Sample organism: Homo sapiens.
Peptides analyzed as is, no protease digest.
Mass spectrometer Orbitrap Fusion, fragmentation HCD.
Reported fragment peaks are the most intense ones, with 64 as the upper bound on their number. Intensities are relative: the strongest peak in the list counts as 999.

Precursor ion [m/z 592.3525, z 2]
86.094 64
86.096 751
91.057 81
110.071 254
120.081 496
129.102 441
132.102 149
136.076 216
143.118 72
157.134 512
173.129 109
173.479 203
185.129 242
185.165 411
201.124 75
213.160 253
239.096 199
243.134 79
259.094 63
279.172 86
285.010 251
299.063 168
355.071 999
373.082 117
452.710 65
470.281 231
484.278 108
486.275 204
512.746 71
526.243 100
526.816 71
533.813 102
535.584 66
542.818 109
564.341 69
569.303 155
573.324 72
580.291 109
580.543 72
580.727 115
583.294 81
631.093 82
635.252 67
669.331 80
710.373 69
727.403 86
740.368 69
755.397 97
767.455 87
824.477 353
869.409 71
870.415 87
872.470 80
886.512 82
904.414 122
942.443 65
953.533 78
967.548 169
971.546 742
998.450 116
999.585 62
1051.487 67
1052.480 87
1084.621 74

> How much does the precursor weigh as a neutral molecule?
In daltons, 1182.690, from (m/z − 1.00728) × 2.

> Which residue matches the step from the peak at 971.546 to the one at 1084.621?
gap=113.075; residue=leucine or isoleucine (L/I); residue mass=113.084

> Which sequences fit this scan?
VLFGSLRGHVV [very strong, 99%]

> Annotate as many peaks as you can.
mz,ion
86.096,imm(L/I)
110.071,imm(H)
120.081,imm(F)
185.165,a2
213.160,b2
484.278,b9++
486.275,y9++
533.813,b10++
542.818,y10++
767.455,y7
824.477,y8
953.533,y9-H2O
967.548,b9
971.546,y9
1084.621,y10